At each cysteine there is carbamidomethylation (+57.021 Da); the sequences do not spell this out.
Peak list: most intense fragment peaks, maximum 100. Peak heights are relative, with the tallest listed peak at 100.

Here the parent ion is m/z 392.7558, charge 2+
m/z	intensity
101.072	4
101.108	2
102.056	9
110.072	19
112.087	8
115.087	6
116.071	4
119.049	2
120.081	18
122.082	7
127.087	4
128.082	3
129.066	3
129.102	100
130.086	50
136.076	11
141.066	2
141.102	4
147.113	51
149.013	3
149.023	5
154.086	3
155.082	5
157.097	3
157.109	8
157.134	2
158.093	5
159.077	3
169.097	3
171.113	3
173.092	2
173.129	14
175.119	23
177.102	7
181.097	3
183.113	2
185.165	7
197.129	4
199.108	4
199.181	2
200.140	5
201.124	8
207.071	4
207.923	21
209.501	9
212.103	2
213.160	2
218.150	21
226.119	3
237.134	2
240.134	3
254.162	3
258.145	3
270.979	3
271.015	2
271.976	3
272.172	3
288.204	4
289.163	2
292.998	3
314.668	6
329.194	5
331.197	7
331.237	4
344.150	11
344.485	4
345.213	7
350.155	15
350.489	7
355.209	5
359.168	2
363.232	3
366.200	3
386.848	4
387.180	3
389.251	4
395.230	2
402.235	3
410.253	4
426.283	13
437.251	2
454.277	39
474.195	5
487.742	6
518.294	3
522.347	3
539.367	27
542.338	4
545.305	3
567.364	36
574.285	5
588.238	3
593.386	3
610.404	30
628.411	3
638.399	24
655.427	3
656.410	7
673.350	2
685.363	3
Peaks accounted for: 147.113 y1, 218.150 y2, 331.237 y3, 254.162 b2, 355.209 b3, 454.277 b4, 567.364 b5, 638.399 b6, 129.102 y1-H2O, 130.086 y1-NH3, 200.140 y2-H2O, 201.124 y2-NH3, 237.134 b2-NH3, 437.251 b4-NH3, 426.283 a4, 539.367 a5, 610.404 a6, 101.108 K immonium, 112.087 R-NH3 immonium
Rank 1: RPTVIAK, 0.50; or RPTVLAK, 0.50
Leucine and isoleucine cannot be told apart here.

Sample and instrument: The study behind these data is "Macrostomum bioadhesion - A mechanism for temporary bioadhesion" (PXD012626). Sample species: Macrostomum lignano. For digestion, trypsin was used. These are HCD spectra acquired on Q Exactive.